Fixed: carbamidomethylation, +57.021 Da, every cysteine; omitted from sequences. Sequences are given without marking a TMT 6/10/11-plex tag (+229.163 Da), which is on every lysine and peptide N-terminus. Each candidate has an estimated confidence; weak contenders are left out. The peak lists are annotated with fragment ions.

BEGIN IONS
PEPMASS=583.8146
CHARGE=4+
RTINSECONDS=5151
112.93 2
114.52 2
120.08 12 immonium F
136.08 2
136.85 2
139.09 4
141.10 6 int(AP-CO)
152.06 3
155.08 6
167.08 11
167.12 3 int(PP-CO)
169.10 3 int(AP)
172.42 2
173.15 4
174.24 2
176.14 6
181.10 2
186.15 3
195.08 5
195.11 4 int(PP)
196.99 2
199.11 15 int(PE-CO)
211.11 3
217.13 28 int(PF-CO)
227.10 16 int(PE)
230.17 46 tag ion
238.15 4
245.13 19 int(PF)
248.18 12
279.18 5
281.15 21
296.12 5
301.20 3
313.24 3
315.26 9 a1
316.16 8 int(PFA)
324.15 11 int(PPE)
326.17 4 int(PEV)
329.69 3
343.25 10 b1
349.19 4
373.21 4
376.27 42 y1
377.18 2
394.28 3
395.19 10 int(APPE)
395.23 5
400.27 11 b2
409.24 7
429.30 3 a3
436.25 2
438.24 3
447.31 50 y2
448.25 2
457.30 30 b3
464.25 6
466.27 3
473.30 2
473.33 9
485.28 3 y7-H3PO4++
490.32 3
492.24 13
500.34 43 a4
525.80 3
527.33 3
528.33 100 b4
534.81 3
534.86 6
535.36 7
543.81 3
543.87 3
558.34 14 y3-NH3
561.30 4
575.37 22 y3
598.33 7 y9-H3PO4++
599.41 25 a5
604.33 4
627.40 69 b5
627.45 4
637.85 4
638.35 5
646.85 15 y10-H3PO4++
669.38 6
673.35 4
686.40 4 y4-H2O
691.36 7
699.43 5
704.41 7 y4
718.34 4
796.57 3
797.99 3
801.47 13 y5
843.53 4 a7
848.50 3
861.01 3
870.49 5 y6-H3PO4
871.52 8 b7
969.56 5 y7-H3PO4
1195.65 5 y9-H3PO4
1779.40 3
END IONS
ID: LGGAVPFAPPEVS(ph)PEQAK (near certain)
PTMs: phosphorylation on S13
Mass error: +0.5 ppm
From protein: Uncharacterized protein FLJ45252 (Q6ZSR9)
Protein positions: 81-98
Precursor neutral mass: 2331.229 Da
Residues the ladder does not order: P6-F7, A8-S13

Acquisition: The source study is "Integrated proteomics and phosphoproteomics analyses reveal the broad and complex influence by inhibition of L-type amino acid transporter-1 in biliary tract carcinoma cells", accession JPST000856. The sample was sourced from Homo sapiens. Recorded for this sample: strain: HuCCT1; material: biliary tract cancer cells; extract: IMAC phosphopeptide enrichment. The proteins had been digested by trypsin. Instrument | Q Exactive.